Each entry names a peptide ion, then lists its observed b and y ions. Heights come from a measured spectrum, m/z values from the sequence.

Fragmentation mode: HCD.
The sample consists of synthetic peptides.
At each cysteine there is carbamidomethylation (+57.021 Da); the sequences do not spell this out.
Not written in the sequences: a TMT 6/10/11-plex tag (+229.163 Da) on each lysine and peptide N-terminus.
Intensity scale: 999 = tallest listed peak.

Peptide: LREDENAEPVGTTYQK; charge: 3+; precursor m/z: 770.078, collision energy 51
250.181 130 b2^2
314.703 80 b3^2
343.254 310 b1
372.216 999 b4^2
376.276 609 y1
436.737 260 b5^2
493.759 420 b6^2
499.355 80 b2
504.334 300 y2
529.277 60 b7^2
593.799 30 b8^2
628.398 70 b3
642.325 30 b9^2
667.398 140 y3
743.425 390 b4
768.445 40 y4
869.493 20 y5
872.468 130 b5
986.510 230 b6
1057.548 40 b7
1186.590 30 b8

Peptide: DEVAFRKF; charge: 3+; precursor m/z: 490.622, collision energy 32
166.086 150 y1
340.226 60 y3^2
345.197 380 b1
413.760 50 y4^2
449.279 90 y5^2
474.240 999 b2
498.813 809 y6^2
523.344 539 y2
563.335 569 y7^2
573.308 549 b3
644.345 569 b4
791.414 70 b5
947.515 20 b6

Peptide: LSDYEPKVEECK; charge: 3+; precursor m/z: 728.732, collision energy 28
343.254 140 b1
376.276 60 y1
430.286 50 b2
536.306 110 y2
545.313 440 b3
646.369 170 b7^2
665.349 120 y3
674.389 999 y7^2
695.903 200 b8^2
708.377 70 b4
738.910 60 y8^2
760.424 190 b9^2
794.392 110 y4
820.442 699 y9^2
824.945 140 b10^2
837.419 370 b5
877.955 50 y10^2
893.460 80 y5
921.471 260 y11^2

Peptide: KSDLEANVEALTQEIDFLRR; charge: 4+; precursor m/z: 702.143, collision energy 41
175.119 280 y1
294.218 30 b1^2
296.190 440 y4^2
331.220 10 y2
337.734 20 b2^2
353.703 30 y5^2
395.247 579 b3^2
410.245 90 y6^2
444.304 10 y3
451.789 80 b4^2
474.767 20 y7^2
516.310 370 b5^2
538.796 20 y8^2
551.829 290 b6^2
587.428 20 b1
589.320 50 y9^2
591.373 120 y4
608.851 999 b7^2
645.862 40 y10^2
658.385 360 b8^2
681.380 90 y11^2
706.399 40 y5
722.906 500 b9^2
745.902 50 y12^2
758.425 280 b10^2
789.487 50 b3
795.436 30 y13^2
814.967 20 b11^2
819.484 30 y6
852.457 30 y14^2
865.490 10 b12^2
877.818 30 b19^3
887.976 60 y15^2
948.526 20 y7
952.497 20 y16^2
1009.039 60 y17^2
1031.614 40 b5
1076.585 20 y8
1102.651 30 b6
1110.069 10 y19^2
1177.632 20 y9
1216.694 40 b7
1290.716 10 y10
1444.805 10 b9

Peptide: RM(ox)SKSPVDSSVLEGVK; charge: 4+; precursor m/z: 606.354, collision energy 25
238.176 30 y2^2
331.208 30 y4^2
376.276 440 y1
387.750 60 y5^2
459.264 260 b8^3
475.344 160 y2
488.274 10 b9^3
517.285 100 b10^3
532.366 759 y3
550.308 430 b11^3
588.003 709 b12^3
630.703 30 y14^3
631.017 999 b13^3
650.024 320 b14^3
661.408 480 y4
683.047 160 b15^3
688.392 60 b8^2
731.908 10 b9^2
774.492 180 y5
775.424 90 b10^2
824.958 300 b11^2
881.500 150 b12^2
946.022 40 b13^2
974.532 70 b14^2
1047.625 50 y8

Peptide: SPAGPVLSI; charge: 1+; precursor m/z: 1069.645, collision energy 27
317.202 290 b1
332.218 20 y3
485.292 390 b3
528.339 70 y5
542.314 370 b4
585.361 70 y6
639.366 30 b5
738.435 490 b6
753.451 999 y8
851.519 709 b7
938.551 330 b8

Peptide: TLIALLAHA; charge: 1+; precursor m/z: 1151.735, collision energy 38
227.114 110 y2
298.151 50 y3
331.218 220 b1
411.235 20 y4
444.302 480 b2
524.319 20 y5
557.386 519 b3
595.356 20 y6
628.423 999 b4
741.507 619 b5
854.591 290 b6
925.628 120 b7
1062.687 10 b8

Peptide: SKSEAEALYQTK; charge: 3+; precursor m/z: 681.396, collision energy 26
337.734 30 b2^2
376.276 170 y1
384.726 40 y4^2
445.771 120 b4^2
477.323 340 y2
481.290 60 b5^2
545.811 310 b6^2
581.329 659 b7^2
605.382 390 y3
637.871 999 b8^2
719.403 549 b9^2
768.445 450 y4
783.432 290 b10^2
833.956 110 b11^2
881.529 120 y5
952.567 90 y6
1152.646 50 y8
1161.652 50 b7
1274.736 40 b8

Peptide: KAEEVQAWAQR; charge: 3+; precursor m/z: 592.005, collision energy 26
175.119 390 y1
294.218 180 b1^2
303.178 50 y2
329.736 180 b2^2
374.215 100 y3
394.258 500 b3^2
458.779 619 b4^2
508.313 480 b5^2
560.294 230 y4
572.342 669 b6^2
607.861 999 b7^2
631.331 220 y5
700.901 410 b8^2
736.419 430 b9^2
759.390 320 y6
800.448 480 b10^2
858.458 300 y7
916.550 70 b4
987.501 250 y8
1116.543 70 y9
1187.580 70 y10

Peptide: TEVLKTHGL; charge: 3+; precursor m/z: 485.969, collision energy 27
132.102 20 y1
189.123 100 y2
326.182 180 y3
392.748 30 y5^2
427.230 110 y4
449.290 20 y6^2
460.260 70 b2
498.824 50 y7^2
515.339 509 b5^2
559.329 80 b3
565.863 999 b6^2
634.392 240 b7^2
662.903 20 b8^2
672.413 50 b4
784.488 20 y5

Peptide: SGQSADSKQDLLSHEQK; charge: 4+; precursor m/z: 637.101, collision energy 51
317.202 350 b1
374.224 450 b2
376.276 819 y1
385.722 90 y4^2
429.238 20 y5^2
502.282 749 b3
504.334 719 y2
542.322 60 y7^2
589.314 529 b4
610.338 190 b8^2
633.377 639 y3
660.351 250 b5
674.367 110 b9^2
731.881 999 b10^2
770.436 100 y4
775.378 659 b6
788.423 70 b11^2
844.965 10 b12^2
857.468 100 y5
862.410 120 b7
888.481 10 b13^2
970.552 20 y6

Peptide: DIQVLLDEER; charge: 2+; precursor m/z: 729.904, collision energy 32
175.119 749 y1
304.162 916 y2
345.197 666 b1
433.204 999 y3
458.281 333 b2
548.231 83 y4
586.340 666 b3
661.315 83 y5
685.408 833 b4
774.399 166 y6
798.492 583 b5
873.468 250 y7
911.576 250 b6
1001.526 250 y8
1026.603 749 b7
1114.610 416 y9
1155.646 333 b8
1284.688 166 b9